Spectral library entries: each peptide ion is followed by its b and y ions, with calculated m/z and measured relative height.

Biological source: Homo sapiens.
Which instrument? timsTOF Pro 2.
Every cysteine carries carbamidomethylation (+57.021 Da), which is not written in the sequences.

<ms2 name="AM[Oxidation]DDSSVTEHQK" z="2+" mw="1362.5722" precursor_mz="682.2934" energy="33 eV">
<mass>275.171 334.107 412.230 449.134 536.166 541.273 642.321 722.266 741.389 828.421 915.453 1030.480 1089.415 1145.507 1217.474</mass>
<y>41 24 100 7 28 27 31 28 28 34 41 36 13 15 26</y>
<ion>"y2" "b3" "y3" "b4" "b5" "y4" "y5" "b7" "y6" "y7" "y8" "y9" "b10" "y10" "b11"</ion>
</ms2>

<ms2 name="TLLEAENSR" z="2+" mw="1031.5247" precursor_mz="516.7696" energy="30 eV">
<mass>215.139 262.151 328.223 376.194 457.266 505.237 528.303 576.274 705.316 771.388 818.400 931.484</mass>
<y>5 3 5 7 3 10 1 53 73 1 100 1</y>
<ion>"b2" "y2" "b3" "y3" "b4" "y4" "b5" "y5" "y6" "b7" "y7" "y8"</ion>
</ms2>

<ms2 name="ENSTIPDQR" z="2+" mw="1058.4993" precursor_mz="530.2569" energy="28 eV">
<mass>244.093 303.178 331.125 418.204 432.173 515.257 545.257 628.341 729.389 816.421 930.464</mass>
<y>33 32 22 24 20 100 29 38 69 73 21</y>
<ion>"b2" "y2" "b3" "y3" "b4" "y4" "b5" "y5" "y6" "y7" "y8"</ion>
</ms2>

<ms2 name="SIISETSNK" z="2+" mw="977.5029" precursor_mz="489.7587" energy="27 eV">
<mass>261.156 314.207 348.188 449.235 530.282 578.278 665.310 718.362 778.394 891.478</mass>
<y>10 6 29 9 12 40 100 5 91 12</y>
<ion>"y2" "b3" "y3" "y4" "b5" "y5" "y6" "b7" "y7" "y8"</ion>
</ms2>